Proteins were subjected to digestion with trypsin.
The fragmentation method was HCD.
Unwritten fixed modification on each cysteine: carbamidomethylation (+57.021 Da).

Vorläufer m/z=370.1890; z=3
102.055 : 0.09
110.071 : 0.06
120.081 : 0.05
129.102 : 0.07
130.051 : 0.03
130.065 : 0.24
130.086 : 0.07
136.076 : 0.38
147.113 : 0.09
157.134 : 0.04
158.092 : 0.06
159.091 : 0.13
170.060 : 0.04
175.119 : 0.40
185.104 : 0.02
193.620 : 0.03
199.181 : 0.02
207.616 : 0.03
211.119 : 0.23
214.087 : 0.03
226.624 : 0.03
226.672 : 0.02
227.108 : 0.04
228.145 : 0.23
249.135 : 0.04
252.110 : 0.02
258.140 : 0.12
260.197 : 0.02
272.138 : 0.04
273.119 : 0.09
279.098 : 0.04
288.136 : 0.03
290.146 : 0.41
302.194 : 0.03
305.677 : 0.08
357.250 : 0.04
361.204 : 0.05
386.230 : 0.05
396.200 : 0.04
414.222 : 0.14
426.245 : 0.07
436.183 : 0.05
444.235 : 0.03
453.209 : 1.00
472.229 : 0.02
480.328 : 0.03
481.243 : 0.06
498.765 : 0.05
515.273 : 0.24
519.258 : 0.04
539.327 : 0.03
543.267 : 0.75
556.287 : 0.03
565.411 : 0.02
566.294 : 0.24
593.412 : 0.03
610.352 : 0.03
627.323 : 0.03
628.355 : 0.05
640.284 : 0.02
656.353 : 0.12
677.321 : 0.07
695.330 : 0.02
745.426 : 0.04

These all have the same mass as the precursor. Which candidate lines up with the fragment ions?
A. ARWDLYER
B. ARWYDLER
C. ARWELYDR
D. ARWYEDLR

C. Matched ions (b and y): 6 for A, 6 for B, 13 for C and 6 for D.

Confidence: very strong
Explained peaks:
- immonium E, 102.055
- immonium Y, 136.076
- y1-17, 158.092
- immonium W, 159.091
- y1, 175.119
- b3^2, 207.616
- b2-17, 211.119
- y3^2, 227.108
- b2, 228.145
- b4^2, 272.138
- y2-17, 273.119
- internal YD, 279.098
- y2, 290.146
- a3, 386.230
- b3, 414.222
- y3-17, 436.183
- y3, 453.209
- internal RWE, 472.229
- a4, 515.273
- y7^2, 519.258
- b4, 543.267
- y4, 566.294
- a5, 628.355
- b5, 656.353
- y5-18, 677.321
- y5, 695.330